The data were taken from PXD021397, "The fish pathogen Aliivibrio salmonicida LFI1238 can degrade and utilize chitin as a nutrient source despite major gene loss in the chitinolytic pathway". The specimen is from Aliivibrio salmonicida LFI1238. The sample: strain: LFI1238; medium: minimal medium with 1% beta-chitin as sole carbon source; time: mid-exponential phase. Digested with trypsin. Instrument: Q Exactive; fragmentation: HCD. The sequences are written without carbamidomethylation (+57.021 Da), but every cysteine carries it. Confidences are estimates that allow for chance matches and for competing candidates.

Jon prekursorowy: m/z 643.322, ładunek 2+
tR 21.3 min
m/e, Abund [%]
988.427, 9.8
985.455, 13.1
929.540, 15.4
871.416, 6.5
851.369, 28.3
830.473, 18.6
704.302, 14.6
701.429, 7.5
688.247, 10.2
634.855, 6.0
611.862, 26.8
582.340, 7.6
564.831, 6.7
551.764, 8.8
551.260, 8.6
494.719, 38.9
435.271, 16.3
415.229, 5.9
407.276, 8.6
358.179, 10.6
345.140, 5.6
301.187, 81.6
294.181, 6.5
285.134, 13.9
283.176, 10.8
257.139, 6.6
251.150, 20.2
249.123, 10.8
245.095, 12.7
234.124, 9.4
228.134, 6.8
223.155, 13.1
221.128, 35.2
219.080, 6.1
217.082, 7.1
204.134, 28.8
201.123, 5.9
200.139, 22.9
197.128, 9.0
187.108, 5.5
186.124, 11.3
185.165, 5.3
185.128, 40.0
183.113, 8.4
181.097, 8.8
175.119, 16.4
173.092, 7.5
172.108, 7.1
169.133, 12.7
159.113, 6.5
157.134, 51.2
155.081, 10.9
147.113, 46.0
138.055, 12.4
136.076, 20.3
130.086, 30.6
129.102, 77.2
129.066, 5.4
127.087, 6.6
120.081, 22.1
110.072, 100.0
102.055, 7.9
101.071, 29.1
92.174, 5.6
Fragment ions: {"147.113": "y1", "204.134": "y2", "301.187": "y3", "415.229": "y4", "704.302": "y6", "851.369": "y7", "988.427": "y8", "494.719": "y8^2", "551.260": "y9^2", "185.128": "b2", "435.271": "b4", "582.340": "b5", "871.416": "b7", "985.455": "b8", "129.102": "y1-H2O", "130.086": "y1-NH3", "186.124": "y2-H2O", "187.108": "y2-NH3", "283.176": "y3-H2O", "157.134": "a2", "407.276": "a4", "127.087": "int(PG-CO)", "155.081": "int(PG)", "223.155": "int(LH-CO)", "251.150": "int(LH)", "257.139": "int(HF-CO)", "285.134": "int(HF)", "102.055": "immonium E", "110.072": "immonium H", "120.081": "immonium F", "551.764": "y9^2 iso1"}
Peptide call: ALLHFCENPGK
Match confidence: near certain, 99%
Formula: C57H88N16O16S; Calculated mass: 1284.6285 Da; Backbone bonds with an ion: 8 of 10; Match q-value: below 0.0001; Species: Aliivibrio salmonicida; Neutral mass: 1284.629 Da; Order not fixed by the main ion series: A1-L2, C6-E7
Probable co-eluting peptide: M[+15.9949]PLVEVIRGEK, 2+, precursor 643.86. Ions: b2 245.095, b3 358.179, y6 701.429, y7 830.473, y8 929.540